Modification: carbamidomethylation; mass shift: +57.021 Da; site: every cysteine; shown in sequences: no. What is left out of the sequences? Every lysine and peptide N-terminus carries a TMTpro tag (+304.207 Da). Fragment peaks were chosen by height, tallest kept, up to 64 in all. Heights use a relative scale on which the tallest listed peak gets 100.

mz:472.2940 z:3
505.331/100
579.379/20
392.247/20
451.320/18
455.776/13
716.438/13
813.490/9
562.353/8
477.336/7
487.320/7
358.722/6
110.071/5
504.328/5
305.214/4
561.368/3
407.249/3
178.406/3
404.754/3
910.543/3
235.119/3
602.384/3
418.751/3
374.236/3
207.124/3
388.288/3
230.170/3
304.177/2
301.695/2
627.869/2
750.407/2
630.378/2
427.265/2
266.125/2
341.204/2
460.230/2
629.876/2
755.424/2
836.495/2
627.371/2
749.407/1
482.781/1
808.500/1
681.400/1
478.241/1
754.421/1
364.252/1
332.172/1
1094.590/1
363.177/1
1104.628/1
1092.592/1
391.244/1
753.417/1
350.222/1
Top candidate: SLPPHQK (very high, 99%)
Mods: only the fixed ones
Theoretical neutral mass: 1413.8589 Da
Precursor error: +0.9 ppm
Cleavages seen: 6 of 6
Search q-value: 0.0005
Protein match: Dihydrolipoyllysine-residue acetyltransferase component of pyruvate dehydrogenase complex, mitochondrial (DLAT, P10515)
Protein's organism: Homo sapiens
Neutral mass: 1413.860 Da
Specificity: one end was not made by the enzyme
Residues whose order the peaks leave open: none
Explained peaks: 110.071: Imm-H | 207.124: internal PH-CO | 235.119: internal PH | 266.125: internal HQ | 305.214: intact tag | 332.172: internal PPH | 358.722: y3^2+ | 363.177: internal PHQ | 364.252: a1 | 392.247: b1 | 407.249: y4^2+ | 418.751: b5^2+ | 451.320: y1 | 455.776: y5^2+ | 460.230: internal PPHQ | 477.336: a2 | 482.781: b6^2+ | 487.320: b2-H2O | 505.331: b2 | 561.368: y2-H2O | 562.353: y2-NH3 | 579.379: y2 | 602.384: b3 | 716.438: y3 | 808.500: a5 | 813.490: y4 | 836.495: b5 | 910.543: y5

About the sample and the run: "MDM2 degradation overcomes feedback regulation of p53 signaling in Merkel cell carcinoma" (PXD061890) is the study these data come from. The sample comes from Homo sapiens. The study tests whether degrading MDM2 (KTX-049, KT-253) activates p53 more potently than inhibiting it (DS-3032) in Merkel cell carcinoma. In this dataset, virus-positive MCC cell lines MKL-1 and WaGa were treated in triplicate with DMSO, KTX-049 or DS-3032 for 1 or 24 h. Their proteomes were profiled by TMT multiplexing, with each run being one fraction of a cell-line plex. Proteins were cut into peptides with trypsin. Fragmentation: HCD; instrument: Orbitrap Fusion Lumos.